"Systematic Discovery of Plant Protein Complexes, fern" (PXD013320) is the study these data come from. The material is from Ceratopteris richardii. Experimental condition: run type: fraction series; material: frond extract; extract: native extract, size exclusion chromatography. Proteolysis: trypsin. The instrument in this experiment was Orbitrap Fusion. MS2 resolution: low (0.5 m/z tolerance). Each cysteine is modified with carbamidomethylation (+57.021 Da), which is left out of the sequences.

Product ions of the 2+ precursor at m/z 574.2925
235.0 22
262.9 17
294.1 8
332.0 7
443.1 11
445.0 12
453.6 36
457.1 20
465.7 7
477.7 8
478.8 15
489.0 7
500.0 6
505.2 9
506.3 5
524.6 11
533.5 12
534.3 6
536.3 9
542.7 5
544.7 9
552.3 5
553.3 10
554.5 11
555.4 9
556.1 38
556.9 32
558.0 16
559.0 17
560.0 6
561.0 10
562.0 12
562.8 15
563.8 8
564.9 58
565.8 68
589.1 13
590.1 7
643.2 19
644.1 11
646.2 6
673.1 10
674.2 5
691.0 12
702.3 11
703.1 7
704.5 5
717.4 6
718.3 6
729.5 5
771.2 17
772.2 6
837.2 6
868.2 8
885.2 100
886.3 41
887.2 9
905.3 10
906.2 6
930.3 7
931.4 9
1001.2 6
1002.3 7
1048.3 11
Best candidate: VYNQSVYFK
Estimated confidence: near certain
Monoisotopic mass: 1146.5710 Da; Mass error: -0.4 ppm; Intensity explained: 46%; Protein match: Pyruvate kinase (KP509_25G037800, A0A8T2RPB9); Protein positions: 373-381; Species: Ceratopteris richardii; Order not fixed by the main ion series: Y7-F8
Interpreted peaks: 885.2 = y7, 564.9 = precursor-H2O++, 886.3 = y7 M+1, 556.1 = y4, 235.0 = a2, 457.1 = y3, 643.2 = y5, 771.2 = y6, 262.9 = b2, 691.0 = b6, 524.6 = y8++, 443.1 = y7++, 1048.3 = y8, 673.1 = b6-H2O, 505.2 = b4, 868.2 = y7-NH3, 837.2 = b7-NH3, 1001.2 = b8, 772.2 = y6 M+1